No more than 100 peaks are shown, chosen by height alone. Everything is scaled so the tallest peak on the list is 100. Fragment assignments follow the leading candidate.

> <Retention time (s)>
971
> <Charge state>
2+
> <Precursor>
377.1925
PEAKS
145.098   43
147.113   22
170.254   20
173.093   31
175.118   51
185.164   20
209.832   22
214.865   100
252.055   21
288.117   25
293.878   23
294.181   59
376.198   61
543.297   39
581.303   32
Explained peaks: a2 (145.098), y1 (147.113), b2 (173.093), int(TAD) (288.117), y2 (294.181), y5 (581.303)
Leading candidate: ATTADFK
Assignment confidence: strong, 95%
Also possible: none in contention
Chemical formula: C33H52N8O12
Calculated mass: 752.3705 Da
Precursor mass error: -0.0 ppm
Intensity explained: 37%
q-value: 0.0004
Neutral mass: 752.370 Da
Order taken from the database: A1-T2, T3-D5

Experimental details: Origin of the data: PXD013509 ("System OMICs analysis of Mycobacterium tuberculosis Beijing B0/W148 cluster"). The sample derives from Mycobacterium tuberculosis. The sample: material: cells; medium: Middlebrook 7H9 with OADC; extract: whole-cell lysate, in-gel trypsin digest. Peptides were generated by digestion with trypsin. The mass spectrometer used for acquisition was Q Exactive.